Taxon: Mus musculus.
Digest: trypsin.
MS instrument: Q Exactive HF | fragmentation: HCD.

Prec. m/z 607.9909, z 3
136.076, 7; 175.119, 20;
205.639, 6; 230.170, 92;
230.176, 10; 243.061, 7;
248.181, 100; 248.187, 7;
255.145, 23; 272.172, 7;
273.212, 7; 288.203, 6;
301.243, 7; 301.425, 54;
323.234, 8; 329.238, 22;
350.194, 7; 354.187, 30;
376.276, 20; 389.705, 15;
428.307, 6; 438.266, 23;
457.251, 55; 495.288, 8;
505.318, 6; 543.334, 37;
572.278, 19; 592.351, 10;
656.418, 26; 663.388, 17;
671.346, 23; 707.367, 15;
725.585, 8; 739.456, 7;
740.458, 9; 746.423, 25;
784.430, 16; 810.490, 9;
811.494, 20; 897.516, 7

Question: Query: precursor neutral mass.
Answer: Multiplying (m/z − 1.00728) by 3 gives a neutral mass of 1820.951 Da.

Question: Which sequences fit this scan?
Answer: [TMT6plex]-AHGPDAM[Oxidation]ILVDGQPR (prob. 99%)

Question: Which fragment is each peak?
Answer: 230.170 tag ion | 457.251 y(4) | 354.187 b(5)++ | 671.346 y(6) | 255.145 y(2)-NH3 | 438.266 b(2) | 175.119 y(1) | 572.278 y(5) | 784.430 y(7) | 707.367 b(5) | 389.705 b(6)++ | 495.288 b(3) | 272.172 y(2) | 897.516 y(8) | 273.212 a(1)

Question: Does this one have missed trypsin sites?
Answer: No.

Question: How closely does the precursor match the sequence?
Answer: The mass error is +5.6 ppm, as the calculated m/z is 607.9875.